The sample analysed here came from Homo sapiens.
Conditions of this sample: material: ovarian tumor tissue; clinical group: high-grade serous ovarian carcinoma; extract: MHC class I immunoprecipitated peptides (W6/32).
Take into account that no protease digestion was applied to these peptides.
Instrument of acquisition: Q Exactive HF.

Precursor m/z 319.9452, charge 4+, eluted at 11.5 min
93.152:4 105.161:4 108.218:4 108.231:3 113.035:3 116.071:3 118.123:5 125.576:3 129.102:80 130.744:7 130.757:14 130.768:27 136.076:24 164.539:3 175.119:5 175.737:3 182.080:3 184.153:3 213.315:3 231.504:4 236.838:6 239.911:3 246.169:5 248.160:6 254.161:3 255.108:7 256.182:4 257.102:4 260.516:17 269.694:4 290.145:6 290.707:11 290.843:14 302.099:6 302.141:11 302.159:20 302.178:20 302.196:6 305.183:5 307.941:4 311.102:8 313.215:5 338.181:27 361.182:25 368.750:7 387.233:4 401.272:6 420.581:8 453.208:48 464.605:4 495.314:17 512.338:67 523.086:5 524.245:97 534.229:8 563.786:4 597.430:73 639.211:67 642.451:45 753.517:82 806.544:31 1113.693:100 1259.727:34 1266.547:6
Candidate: RRAKLKADRY
Match confidence: 99%
Runners-up: -
Mods: none
Theoretical neutral mass: 1275.7524 Da
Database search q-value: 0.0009
Order not shown by the fragments: R1-K4, L5-K6
Peak identities:
182.08  y1
338.18  y2
453.21  y3
524.25  y4
512.34  b4
753.52  b6
495.31  b4-NH3
248.16  b4-NH3^2+
368.75  b6-NH3^2+
806.54  b7-H2O
136.08  immonium Y